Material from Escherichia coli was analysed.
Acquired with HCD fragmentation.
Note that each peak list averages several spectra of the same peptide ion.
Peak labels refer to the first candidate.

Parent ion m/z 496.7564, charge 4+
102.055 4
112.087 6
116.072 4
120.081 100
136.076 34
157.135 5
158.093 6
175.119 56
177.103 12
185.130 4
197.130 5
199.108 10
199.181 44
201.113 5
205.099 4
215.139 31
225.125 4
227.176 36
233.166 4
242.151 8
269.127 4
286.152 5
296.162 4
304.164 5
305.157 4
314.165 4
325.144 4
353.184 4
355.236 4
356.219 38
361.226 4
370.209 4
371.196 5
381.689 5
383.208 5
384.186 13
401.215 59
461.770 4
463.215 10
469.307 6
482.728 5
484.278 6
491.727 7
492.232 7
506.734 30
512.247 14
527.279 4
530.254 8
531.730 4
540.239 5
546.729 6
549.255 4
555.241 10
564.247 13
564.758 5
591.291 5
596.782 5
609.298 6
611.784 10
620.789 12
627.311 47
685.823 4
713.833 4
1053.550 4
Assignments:
* 175.12 = y1 +R
* 304.16 = y2 +E
* 401.22 = y3 +P
* 201.11 = y3++
* 530.25 = y4 +E
* 627.31 = y5 +P
* 314.17 = y5++
* 564.25 = y9++
* 620.79 = y10++ +L
* 227.18 = b2 +IL
* 356.22 = b3 +E
* 469.31 = b4 +L
* 158.09 = y1-NH3
* 286.15 = y2-H2O
* 383.21 = y3-H2O
* 384.19 = y3-NH3
* 512.25 = y4-H2O
* 609.30 = y5-H2O
* 305.16 = y5-H2O++
* 555.24 = y9-H2O++
* 611.78 = y10-H2O++
* 685.82 = y11-NH3++
* 713.83 = y12-H2O++
* 199.18 = a2
* 157.14 = int. LA-CO
* 177.10 = int. GF-CO
* 185.13 = int. LA
* 205.10 = int. GF
* 242.15 = int. LAG
* 371.20 = int. ELAG
* 102.06 = Imm-E
* 112.09 = Imm-R-NH3
* 120.08 = Imm-F
* 136.08 = Imm-Y
* 564.76 = y9++ iso1
Sequences that fit: {"ILELAGFLDSYIPEPER plus a sodium ion in place of a proton (+21.982 Da), site not determined": 0.99}